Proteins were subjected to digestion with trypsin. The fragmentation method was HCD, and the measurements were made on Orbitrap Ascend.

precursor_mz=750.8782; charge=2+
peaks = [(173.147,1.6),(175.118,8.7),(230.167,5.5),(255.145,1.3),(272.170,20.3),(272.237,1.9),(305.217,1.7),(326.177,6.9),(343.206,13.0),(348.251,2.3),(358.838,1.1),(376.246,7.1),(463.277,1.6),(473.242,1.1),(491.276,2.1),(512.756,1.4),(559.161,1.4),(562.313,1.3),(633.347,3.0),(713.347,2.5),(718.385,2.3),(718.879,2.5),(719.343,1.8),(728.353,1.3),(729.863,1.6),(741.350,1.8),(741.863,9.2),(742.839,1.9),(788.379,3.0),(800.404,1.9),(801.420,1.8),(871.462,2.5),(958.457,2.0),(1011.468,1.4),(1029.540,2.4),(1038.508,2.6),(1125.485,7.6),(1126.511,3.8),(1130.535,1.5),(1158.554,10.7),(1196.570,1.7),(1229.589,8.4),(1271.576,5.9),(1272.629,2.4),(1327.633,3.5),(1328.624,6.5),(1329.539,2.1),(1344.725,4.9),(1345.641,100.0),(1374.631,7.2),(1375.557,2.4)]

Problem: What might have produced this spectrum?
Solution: [TMTpro]-ADAAPAPESDPR
How sure: near certain, 99%

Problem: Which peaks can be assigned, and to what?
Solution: 272.170 y2, 175.118 y1, 1229.589 b10, 376.246 b1, 633.347 b4, 348.251 a1, 491.276 b2, 463.277 a2, 562.313 b3, 255.145 y2-NH3